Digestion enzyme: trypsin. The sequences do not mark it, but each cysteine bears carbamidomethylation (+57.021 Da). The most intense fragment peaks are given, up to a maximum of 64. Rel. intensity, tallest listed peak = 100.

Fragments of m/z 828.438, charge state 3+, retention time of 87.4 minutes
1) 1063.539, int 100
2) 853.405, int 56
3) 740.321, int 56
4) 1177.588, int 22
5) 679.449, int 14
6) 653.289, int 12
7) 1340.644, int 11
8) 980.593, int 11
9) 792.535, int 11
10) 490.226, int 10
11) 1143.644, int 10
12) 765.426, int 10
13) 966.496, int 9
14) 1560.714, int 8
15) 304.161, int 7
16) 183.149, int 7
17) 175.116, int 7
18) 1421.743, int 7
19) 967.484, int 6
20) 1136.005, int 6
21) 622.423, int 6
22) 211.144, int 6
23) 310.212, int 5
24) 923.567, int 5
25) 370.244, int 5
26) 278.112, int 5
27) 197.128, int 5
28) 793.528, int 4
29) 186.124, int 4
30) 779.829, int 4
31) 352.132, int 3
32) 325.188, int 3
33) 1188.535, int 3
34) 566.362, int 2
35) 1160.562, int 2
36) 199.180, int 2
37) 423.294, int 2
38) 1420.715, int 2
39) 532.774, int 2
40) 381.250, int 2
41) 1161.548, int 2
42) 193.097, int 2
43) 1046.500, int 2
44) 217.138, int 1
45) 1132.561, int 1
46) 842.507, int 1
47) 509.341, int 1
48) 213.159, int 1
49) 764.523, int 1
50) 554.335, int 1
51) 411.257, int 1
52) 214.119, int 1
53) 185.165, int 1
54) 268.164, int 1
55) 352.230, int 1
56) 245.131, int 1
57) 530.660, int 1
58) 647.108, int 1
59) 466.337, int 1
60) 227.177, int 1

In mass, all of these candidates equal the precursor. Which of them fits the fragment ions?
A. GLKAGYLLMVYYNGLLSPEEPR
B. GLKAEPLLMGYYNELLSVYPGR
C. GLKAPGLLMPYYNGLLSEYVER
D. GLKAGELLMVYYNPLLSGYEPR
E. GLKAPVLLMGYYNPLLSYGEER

Selected: E, GLKAPVLLMGYYNPLLSYGEER.

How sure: secure, 99%
Matched peaks: y1 175.12, y2 304.16, y4 490.23, y5 653.29, y6 740.32, y7 853.41, y8 966.50, y9 1063.54, y10 1177.59, y11 1340.64, y13 1560.71, b4 370.24, b6 566.36, b7 679.45, b8 792.54, b9 923.57, b10 980.59, b11 1143.64, y9-NH3 1046.50, y10-NH3 1160.56, b4-H2O 352.23, internal PL-CO 183.15, internal VL-CO 185.17, internal PV 197.13, internal LL-CO 199.18, internal PL 211.14, internal VL 213.16, internal LM-CO 217.14, internal LL 227.18, internal LM 245.13, internal APV 268.16, internal YN 278.11, internal PVL 310.21, internal NPL 325.19, internal MGY 352.13, internal APVL 381.25, internal PLLS 411.26, internal PVLL 423.29, internal PVLLM 554.34